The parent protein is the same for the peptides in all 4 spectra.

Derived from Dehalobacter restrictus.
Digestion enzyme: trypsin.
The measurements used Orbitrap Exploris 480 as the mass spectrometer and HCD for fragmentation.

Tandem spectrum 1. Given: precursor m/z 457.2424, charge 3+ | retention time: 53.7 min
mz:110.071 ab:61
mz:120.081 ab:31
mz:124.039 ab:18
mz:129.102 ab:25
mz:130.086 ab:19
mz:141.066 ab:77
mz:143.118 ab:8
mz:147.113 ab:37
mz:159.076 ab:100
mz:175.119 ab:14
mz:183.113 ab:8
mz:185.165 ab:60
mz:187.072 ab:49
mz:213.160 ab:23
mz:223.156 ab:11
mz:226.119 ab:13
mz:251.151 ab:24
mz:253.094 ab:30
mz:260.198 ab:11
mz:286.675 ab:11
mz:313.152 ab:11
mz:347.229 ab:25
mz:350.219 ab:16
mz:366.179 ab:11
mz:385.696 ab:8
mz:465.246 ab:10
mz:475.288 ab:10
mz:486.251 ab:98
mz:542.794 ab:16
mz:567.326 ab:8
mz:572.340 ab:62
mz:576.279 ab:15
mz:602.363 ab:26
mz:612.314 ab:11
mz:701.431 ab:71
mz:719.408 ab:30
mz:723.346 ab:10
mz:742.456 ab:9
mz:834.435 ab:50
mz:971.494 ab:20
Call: GEVLHDFPQSLK - confident, 99%
Fragment matches: 147.113 (y_1) | 260.198 (y_2) | 347.229 (y_3) | 475.288 (y_4) | 572.340 (y_5) | 286.675 (y_5++) | 719.408 (y_6) | 834.435 (y_7) | 971.494 (y_8) | 486.251 (y_8++) | 542.794 (y_9++) | 187.072 (b_2) | 129.102 (y_1-H2O) | 130.086 (y_1-NH3) | 159.076 (a_2) | 185.165 (VL-CO internal) | 213.160 (VL internal) | 223.156 (LH-CO internal) | 226.119 (PQ internal) | 251.151 (LH internal) | 253.094 (HD internal) | 313.152 (PQS internal) | 350.219 (VLH internal) | 366.179 (LHD internal) | 465.246 (VLHD internal) | 110.071 (immonium H) | 120.081 (immonium F)

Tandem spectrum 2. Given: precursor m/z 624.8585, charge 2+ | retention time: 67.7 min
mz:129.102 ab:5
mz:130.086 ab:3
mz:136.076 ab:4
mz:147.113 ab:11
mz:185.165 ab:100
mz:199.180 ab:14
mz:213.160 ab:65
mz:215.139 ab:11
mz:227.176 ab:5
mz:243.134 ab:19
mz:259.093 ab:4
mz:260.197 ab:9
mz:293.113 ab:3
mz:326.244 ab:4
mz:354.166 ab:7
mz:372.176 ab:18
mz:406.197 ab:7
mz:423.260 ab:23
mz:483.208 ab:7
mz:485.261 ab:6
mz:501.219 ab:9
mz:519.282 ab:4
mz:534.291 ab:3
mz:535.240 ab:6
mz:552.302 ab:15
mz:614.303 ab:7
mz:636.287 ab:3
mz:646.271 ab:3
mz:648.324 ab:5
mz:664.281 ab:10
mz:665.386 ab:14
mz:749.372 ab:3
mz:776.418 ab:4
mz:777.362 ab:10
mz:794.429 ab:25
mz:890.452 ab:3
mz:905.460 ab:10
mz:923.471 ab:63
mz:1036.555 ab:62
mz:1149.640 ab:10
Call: VLIEELEYLK - confident, 99%
Fragment matches: 147.113 (y_1) | 260.197 (y_2) | 423.260 (y_3) | 552.302 (y_4) | 665.386 (y_5) | 794.429 (y_6) | 923.471 (y_7) | 1036.555 (y_8) | 1149.640 (y_9) | 213.160 (b_2) | 326.244 (b_3) | 129.102 (y_1-H2O) | 130.086 (y_1-NH3) | 534.291 (y_4-H2O) | 776.418 (y_6-H2O) | 905.460 (y_7-H2O) | 185.165 (a_2) | 199.180 (LI-CO internal) | 215.139 (IE-CO internal) | 227.176 (LI internal) | 243.134 (IE internal) | 259.093 (EE internal) | 293.113 (EY internal) | 354.166 (IEE-H2O internal) | 372.176 (IEE internal) | 406.197 (LEY internal) | 485.261 (LIEE internal) | 501.219 (EELE internal) | 519.282 (LEYL internal) | 535.240 (ELEY internal) | 136.076 (immonium Y)

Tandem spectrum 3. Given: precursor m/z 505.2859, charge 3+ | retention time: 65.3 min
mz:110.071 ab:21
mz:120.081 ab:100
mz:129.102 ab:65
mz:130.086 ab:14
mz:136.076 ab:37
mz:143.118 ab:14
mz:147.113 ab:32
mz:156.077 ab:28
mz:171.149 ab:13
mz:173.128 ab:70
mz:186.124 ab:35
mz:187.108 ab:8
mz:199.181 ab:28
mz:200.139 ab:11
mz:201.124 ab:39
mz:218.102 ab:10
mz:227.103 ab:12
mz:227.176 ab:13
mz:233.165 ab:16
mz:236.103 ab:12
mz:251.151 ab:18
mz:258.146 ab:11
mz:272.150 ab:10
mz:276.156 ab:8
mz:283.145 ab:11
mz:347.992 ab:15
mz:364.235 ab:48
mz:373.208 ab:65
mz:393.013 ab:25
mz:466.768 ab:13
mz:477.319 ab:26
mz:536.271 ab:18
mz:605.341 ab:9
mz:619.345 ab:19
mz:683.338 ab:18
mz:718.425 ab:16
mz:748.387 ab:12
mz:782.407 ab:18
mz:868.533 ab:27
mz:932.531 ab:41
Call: LHLIPSGIFYPEK - confident, 99%
Fragment matches: 147.113 (y_1) | 276.156 (y_2) | 373.208 (y_3) | 187.108 (y_3++) | 536.271 (y_4) | 683.338 (y_5) | 251.151 (b_2) | 364.235 (b_3) | 477.319 (b_4) | 718.425 (b_7) | 129.102 (y_1-H2O) | 130.086 (y_1-NH3) | 258.146 (y_2-H2O) | 199.181 (LI-CO internal) | 227.103 (PE internal) | 227.176 (LI internal) | 110.071 (immonium H) | 120.081 (immonium F) | 136.076 (immonium Y)

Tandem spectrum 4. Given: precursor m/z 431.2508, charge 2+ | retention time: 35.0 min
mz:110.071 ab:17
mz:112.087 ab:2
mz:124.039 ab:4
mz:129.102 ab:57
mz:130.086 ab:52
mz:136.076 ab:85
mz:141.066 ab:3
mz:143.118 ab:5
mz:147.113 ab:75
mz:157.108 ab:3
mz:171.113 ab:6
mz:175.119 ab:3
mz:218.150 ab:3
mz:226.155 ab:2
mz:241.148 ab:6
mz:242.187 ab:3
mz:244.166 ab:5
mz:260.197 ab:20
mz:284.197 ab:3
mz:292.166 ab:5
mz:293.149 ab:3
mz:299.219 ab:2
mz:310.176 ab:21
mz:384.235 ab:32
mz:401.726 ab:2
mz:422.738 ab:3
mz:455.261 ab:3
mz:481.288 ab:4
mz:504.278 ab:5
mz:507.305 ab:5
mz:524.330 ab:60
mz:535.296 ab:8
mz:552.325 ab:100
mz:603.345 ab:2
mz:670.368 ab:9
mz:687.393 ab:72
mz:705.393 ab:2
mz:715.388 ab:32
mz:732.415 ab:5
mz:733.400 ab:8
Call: RGIGPAYK - confident, 99%
Fragment matches: 147.113 (y_1) | 310.176 (y_2) | 705.393 (y_7) | 384.235 (b_4) | 481.288 (b_5) | 241.148 (b_5++) | 552.325 (b_6) | 715.388 (b_7) | 129.102 (y_1-H2O) | 130.086 (y_1-NH3) | 292.166 (y_2-H2O) | 293.149 (y_2-NH3) | 299.219 (a_3) | 524.330 (a_6) | 687.393 (a_7) | 422.738 (precursor-NH3++) | 143.118 (GI-CO internal) | 171.113 (GI internal) | 112.087 (immonium R-NH3) | 136.076 (immonium Y)

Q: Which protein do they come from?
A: Adenylosuccinate synthetase (purA, A0A857DMI8).

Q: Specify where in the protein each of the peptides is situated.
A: LHLIPSGIFYPEK (52-64), VLIEELEYLK (78-87), RGIGPAYK (130-137), GEVLHDFPQSLK (350-361).

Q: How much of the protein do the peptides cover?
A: 43 of its 427 residues (10%).